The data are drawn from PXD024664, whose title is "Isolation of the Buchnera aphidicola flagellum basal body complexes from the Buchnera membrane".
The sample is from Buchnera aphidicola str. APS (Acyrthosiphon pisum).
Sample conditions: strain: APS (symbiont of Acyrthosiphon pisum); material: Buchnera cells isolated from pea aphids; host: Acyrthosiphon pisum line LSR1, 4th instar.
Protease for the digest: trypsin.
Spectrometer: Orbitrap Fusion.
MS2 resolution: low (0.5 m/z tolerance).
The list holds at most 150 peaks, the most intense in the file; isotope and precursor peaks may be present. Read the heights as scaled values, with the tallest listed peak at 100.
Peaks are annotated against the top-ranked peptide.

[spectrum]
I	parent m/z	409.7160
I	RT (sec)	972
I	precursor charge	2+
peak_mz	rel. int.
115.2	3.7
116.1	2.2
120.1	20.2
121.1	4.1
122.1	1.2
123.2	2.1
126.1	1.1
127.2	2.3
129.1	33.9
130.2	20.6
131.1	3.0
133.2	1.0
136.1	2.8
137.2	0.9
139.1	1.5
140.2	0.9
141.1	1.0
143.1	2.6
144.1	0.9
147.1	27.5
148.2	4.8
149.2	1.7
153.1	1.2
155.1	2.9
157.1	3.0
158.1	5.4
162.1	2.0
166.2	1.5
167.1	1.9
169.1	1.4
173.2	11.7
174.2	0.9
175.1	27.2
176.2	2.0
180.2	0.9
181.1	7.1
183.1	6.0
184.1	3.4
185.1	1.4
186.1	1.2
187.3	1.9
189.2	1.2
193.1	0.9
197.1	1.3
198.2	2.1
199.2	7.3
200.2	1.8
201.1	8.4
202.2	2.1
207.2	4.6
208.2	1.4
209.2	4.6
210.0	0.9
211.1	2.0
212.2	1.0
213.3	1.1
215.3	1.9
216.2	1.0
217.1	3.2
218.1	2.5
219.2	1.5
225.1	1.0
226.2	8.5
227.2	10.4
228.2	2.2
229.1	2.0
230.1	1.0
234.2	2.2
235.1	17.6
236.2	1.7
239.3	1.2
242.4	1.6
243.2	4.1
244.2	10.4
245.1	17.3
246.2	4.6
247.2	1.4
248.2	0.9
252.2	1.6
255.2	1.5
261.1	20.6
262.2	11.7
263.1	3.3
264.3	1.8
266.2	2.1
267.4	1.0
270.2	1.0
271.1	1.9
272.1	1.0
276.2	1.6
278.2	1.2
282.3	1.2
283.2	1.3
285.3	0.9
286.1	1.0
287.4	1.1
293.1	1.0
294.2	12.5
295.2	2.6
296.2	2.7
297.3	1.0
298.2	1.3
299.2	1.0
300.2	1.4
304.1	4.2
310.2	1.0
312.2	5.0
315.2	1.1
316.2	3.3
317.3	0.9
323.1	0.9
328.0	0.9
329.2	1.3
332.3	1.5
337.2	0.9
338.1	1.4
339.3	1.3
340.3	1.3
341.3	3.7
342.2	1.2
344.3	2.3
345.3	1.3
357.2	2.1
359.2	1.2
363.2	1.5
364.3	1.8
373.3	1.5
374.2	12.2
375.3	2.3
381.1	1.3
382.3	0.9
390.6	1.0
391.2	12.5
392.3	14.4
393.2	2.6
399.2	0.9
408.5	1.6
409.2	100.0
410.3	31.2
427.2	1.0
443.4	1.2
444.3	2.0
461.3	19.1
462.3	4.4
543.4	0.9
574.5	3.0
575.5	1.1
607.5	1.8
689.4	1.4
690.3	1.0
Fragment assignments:
129.1	y_1-H2O+
147.1	y_1+
261.1	y_2+
461.3	y_4+
245.1	b_2+
374.2	y_3+
462.3	y_4+ isotope
217.1	a_2+
375.3	y_3+ isotope
689.4	y_6+
427.2	b_4-H2O+
Shortlist:
1) EDISLNK	uncertain, 60%
2) EDLSLNK	uncertain, 40%
Leucine and isoleucine cannot be told apart here.
Neutral mass: 817.417 Da